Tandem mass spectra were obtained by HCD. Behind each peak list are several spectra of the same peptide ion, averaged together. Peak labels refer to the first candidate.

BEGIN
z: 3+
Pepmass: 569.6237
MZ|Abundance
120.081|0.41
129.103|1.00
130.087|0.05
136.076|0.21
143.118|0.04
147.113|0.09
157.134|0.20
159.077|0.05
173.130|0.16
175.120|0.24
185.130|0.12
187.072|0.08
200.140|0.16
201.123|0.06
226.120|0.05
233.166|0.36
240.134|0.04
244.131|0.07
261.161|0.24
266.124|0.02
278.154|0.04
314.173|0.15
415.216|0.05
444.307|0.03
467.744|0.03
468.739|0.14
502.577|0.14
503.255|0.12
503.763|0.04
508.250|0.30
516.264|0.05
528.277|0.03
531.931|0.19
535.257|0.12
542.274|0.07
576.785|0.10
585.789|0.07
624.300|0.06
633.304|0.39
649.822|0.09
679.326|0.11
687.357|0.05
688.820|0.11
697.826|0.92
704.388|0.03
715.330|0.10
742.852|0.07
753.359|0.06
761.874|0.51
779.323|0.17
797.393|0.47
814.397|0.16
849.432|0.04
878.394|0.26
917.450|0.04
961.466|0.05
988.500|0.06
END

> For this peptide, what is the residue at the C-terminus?
The residue is arginine (R).

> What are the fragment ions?
175.120 → y1 +R
444.307 → y3 +RL
704.388 → y5 +ME
467.744 → y7^2 +TE
633.304 → y10^2 +EMA
697.826 → y11^2 +E
761.874 → y12^2 +K
508.250 → y12^3
797.393 → y13^2 +A
531.931 → y13^3
185.130 → b2 +IA
687.357 → y5-NH3
917.450 → y7-NH3
988.500 → y8-NH3
624.300 → y10-H2O^2
688.820 → y11-H2O^2
753.359 → y12-NH3^2
157.134 → a2

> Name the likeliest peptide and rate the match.
IAKEEMATEMERLR
Chance of being right: 0.99